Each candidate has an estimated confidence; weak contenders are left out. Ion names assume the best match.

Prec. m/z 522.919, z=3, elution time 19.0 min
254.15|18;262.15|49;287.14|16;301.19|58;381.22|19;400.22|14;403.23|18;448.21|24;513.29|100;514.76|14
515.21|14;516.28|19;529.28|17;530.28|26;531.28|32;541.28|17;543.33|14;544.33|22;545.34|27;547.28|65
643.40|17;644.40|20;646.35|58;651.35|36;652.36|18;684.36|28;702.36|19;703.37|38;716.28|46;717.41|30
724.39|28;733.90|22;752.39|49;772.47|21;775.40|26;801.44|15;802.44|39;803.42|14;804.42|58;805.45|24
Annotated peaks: 254.15 y4(2+), 651.35 y6, 752.39 y7, 515.21 b4, 716.28 b6
Ranking:
  HM(+15.99)MVSNVTGSFNVK	45%
  HMM(+15.99)VSNVTGSFNVK	45%
Localization is not certain.
From protein: YceI-like family protein (MXAN_5877, Q1D009)
Likely co-fragmented peptide: GALSAVVADSR [z=2] - 262.15 y2, 400.22 b5, 448.21 y4, 547.28 y5, 646.35 y6, 804.42 y8

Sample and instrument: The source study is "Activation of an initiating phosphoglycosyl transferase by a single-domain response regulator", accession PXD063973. The sample was sourced from Myxococcus xanthus DK 1622. Recorded for this sample: strain: DK1622 background; material: cells. The sample was digested using trypsin. Fragmentation was carried out by HCD, with Orbitrap Exploris 480 as the instrument.